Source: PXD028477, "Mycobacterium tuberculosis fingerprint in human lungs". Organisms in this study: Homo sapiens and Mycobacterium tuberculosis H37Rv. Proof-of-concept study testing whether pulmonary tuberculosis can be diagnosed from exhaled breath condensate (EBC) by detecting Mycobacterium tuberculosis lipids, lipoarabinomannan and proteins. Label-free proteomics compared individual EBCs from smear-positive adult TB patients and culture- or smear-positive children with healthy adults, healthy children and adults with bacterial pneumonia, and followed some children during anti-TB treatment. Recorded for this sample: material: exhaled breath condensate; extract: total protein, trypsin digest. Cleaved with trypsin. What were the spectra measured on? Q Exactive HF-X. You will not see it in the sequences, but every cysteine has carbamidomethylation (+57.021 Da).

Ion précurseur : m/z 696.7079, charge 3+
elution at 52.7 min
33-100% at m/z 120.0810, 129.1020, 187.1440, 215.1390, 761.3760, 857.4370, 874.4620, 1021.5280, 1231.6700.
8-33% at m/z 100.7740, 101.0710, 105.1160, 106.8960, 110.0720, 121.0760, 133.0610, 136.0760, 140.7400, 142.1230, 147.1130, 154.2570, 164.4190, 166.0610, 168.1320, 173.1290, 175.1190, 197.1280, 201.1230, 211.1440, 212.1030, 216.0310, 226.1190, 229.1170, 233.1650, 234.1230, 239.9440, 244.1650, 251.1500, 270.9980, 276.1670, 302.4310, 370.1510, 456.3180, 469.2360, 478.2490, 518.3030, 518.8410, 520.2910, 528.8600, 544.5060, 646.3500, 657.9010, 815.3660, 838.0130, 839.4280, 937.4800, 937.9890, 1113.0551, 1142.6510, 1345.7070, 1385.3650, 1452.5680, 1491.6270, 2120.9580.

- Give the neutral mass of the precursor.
  2087.102 Da, where the mass equals 3 times (m/z − 1.00728).

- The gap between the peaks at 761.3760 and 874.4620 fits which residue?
  The spacing of 113.0860 matches leucine or isoleucine (L/I), whose residue mass is 113.0841.

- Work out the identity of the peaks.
  101.0710 -> immonium Q | 120.0810 -> immonium F | 173.1290 -> int. TV-CO | 175.1190 -> y1 | 187.1440 -> a2 | 197.1280 -> b2-H2O | 201.1230 -> int. TV | 211.1440 -> int. PL | 212.1030 -> int. NP | 215.1390 -> b2 | 229.1170 -> int. LD | 276.1670 -> y2 | 469.2360 -> b9-NH3++ | 646.3500 -> y5 | 761.3760 -> y6 | 839.4280 -> b8-H2O | 857.4370 -> b8 | 874.4620 -> y7 | 937.4800 -> y16++ | 937.9890 -> y16++ iso1 | 1021.5280 -> y8 | 1231.6700 -> y10 | 1345.7070 -> y11

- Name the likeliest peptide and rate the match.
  {"ITVDADKNPLFLDEQLTR": "99%"}

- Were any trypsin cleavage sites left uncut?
  Yes, 1; the enzyme did not cut after K7.